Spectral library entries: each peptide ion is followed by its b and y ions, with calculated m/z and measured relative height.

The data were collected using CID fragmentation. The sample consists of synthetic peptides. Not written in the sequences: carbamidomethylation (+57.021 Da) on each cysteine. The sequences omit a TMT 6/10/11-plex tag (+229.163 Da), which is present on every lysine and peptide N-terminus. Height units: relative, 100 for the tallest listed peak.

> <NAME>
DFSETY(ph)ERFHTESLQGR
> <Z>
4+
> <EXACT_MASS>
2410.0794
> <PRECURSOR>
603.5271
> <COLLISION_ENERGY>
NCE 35
mz:175.119 ab:2 "y1"
mz:180.603 ab:1 "y3++"
mz:232.140 ab:4 "y2"
mz:237.145 ab:1 "y4++"
mz:280.661 ab:2 "y5++"
mz:345.197 ab:21 "b1"
mz:358.849 ab:9 "y9+++"
mz:360.199 ab:17 "y3"
mz:395.706 ab:6 "y7++"
mz:410.883 ab:7 "y10+++"
mz:453.897 ab:8 "y11+++"
mz:464.236 ab:8 "y8++"
mz:473.283 ab:30 "y4"
mz:492.266 ab:20 "b2"
mz:534.907 ab:17 "y12+++"
mz:537.770 ab:9 "y9++"
mz:541.234 ab:39 "b10+++"
mz:560.315 ab:100 "y5"
mz:568.589 ab:58 "y13+++"
mz:574.917 ab:72 "b11+++"
mz:579.298 ab:90 "b3"
mz:615.821 ab:10 "y10++"
mz:617.931 ab:26 "b12+++"
mz:646.942 ab:16 "b13+++"
mz:669.284 ab:20 "b8++"
mz:680.342 ab:17 "y11++"
mz:684.636 ab:13 "b14+++"
mz:689.358 ab:35 "y6"
mz:708.340 ab:53 "b4"
mz:727.323 ab:8 "b15+++"
mz:742.818 ab:11 "b9++"
mz:746.330 ab:19 "b16+++"
mz:790.405 ab:24 "y7"
mz:801.857 ab:16 "y12++"
mz:809.388 ab:9 "b5"
mz:811.348 ab:53 "b10++"
mz:852.380 ab:29 "y13++"
mz:861.872 ab:2 "b11++"
mz:916.902 ab:3 "y14++"
mz:926.393 ab:3 "b12++"
mz:927.464 ab:2 "y8"
mz:960.418 ab:6 "y15++"
mz:1026.451 ab:2 "b14++"
mz:1033.952 ab:2 "y16++"
mz:1052.417 ab:7 "b6"
mz:1181.460 ab:4 "b7"

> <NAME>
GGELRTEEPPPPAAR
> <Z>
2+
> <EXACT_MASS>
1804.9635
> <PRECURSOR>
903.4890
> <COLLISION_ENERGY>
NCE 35
mz:473.256 ab:5 "b3"
mz:511.299 ab:3 "y5"
mz:586.340 ab:1 "b4"
mz:599.817 ab:2 "b9++"
mz:608.352 ab:2 "y6"
mz:648.343 ab:4 "b10++"
mz:667.365 ab:18 "y12++"
mz:696.870 ab:4 "b11++"
mz:705.404 ab:100 "y7"
mz:742.441 ab:3 "b5"
mz:745.396 ab:2 "b12++"
mz:760.397 ab:3 "y14++"
mz:780.915 ab:5 "b13++"
mz:816.433 ab:14 "b14++"
mz:834.447 ab:11 "y8"
mz:843.489 ab:2 "b6"
mz:963.489 ab:2 "y9"
mz:972.531 ab:21 "b7"
mz:1064.537 ab:5 "y10"
mz:1101.574 ab:82 "b8"
mz:1198.627 ab:2 "b9"
mz:1295.679 ab:2 "b10"
mz:1333.722 ab:3 "y12"
mz:1560.822 ab:1 "b13"
mz:1631.859 ab:8 "b14"

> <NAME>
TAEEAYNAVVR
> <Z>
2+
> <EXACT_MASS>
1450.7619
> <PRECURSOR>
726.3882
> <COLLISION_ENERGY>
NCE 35
mz:274.187 ab:5 "y2"
mz:279.672 ab:3 "y5++"
mz:331.218 ab:35 "b1"
mz:373.256 ab:5 "y3"
mz:402.255 ab:27 "b2"
mz:444.293 ab:14 "y4"
mz:531.298 ab:84 "b3"
mz:558.336 ab:18 "y5"
mz:660.340 ab:100 "b4"
mz:721.399 ab:17 "y6"
mz:731.377 ab:65 "b5"
mz:792.436 ab:94 "y7"
mz:894.441 ab:38 "b6"
mz:921.479 ab:78 "y8"
mz:1008.484 ab:29 "b7"
mz:1050.521 ab:43 "y9"
mz:1079.521 ab:48 "b8"
mz:1121.559 ab:71 "y10"
mz:1178.589 ab:52 "b9"
mz:1277.657 ab:56 "b10"

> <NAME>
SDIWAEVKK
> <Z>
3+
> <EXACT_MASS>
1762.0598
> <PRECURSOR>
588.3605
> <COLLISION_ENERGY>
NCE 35
mz:188.642 ab:2 "y1++"
mz:317.202 ab:7 "b1"
mz:367.270 ab:11 "y2++"
mz:376.276 ab:26 "y1"
mz:416.805 ab:100 "y3++"
mz:432.229 ab:81 "b2"
mz:481.326 ab:19 "y4++"
mz:516.845 ab:37 "y5++"
mz:545.313 ab:22 "b3"
mz:609.884 ab:50 "y6++"
mz:666.426 ab:100 "y7++"
mz:694.403 ab:20 "b8++"
mz:723.940 ab:26 "y8++"
mz:731.393 ab:15 "b4"
mz:733.534 ab:15 "y2"
mz:832.602 ab:6 "y3"
mz:931.472 ab:27 "b6"
mz:961.645 ab:5 "y4"
mz:1030.541 ab:5 "b7"
mz:1032.682 ab:5 "y5"
mz:1218.761 ab:2 "y6"

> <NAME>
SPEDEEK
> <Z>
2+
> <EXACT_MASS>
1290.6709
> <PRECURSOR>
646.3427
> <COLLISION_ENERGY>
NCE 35
mz:317.202 ab:45 "b1"
mz:375.198 ab:3 "y4++"
mz:376.276 ab:32 "y1"
mz:414.255 ab:2 "b2"
mz:488.245 ab:10 "y6++"
mz:505.318 ab:25 "y2"
mz:543.298 ab:19 "b3"
mz:634.361 ab:96 "y3"
mz:658.325 ab:100 "b4"
mz:749.388 ab:25 "y4"
mz:787.367 ab:16 "b5"
mz:878.430 ab:6 "y5"
mz:916.410 ab:22 "b6"
mz:975.483 ab:96 "y6"

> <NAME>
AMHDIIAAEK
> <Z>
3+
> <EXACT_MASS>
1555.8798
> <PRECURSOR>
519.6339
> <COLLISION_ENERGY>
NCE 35
mz:288.681 ab:1 "y3++"
mz:301.207 ab:1 "b1"
mz:324.200 ab:2 "y4++"
mz:342.670 ab:16 "b4++"
mz:376.276 ab:28 "y1"
mz:380.742 ab:3 "y5++"
mz:399.212 ab:41 "b5++"
mz:432.248 ab:8 "b2"
mz:437.284 ab:5 "y6++"
mz:455.755 ab:74 "b6++"
mz:491.273 ab:100 "b7++"
mz:494.797 ab:3 "y7++"
mz:505.318 ab:36 "y2"
mz:526.792 ab:9 "b8++"
mz:569.307 ab:2 "b3"
mz:576.355 ab:35 "y3"
mz:591.313 ab:19 "b9++"
mz:647.393 ab:28 "y4"
mz:684.334 ab:3 "b4"
mz:760.477 ab:14 "y5"
mz:797.418 ab:4 "b5"
mz:873.561 ab:2 "y6"

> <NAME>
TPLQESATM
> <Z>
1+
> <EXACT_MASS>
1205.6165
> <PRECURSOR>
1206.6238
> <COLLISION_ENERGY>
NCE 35
mz:538.218 ab:1 "y5"
mz:541.355 ab:15 "b3"
mz:666.276 ab:3 "y6"
mz:669.413 ab:37 "b4"
mz:798.456 ab:71 "b5"
mz:876.413 ab:51 "y8"
mz:885.488 ab:63 "b6"
mz:956.525 ab:99 "b7"
mz:1057.573 ab:100 "b8"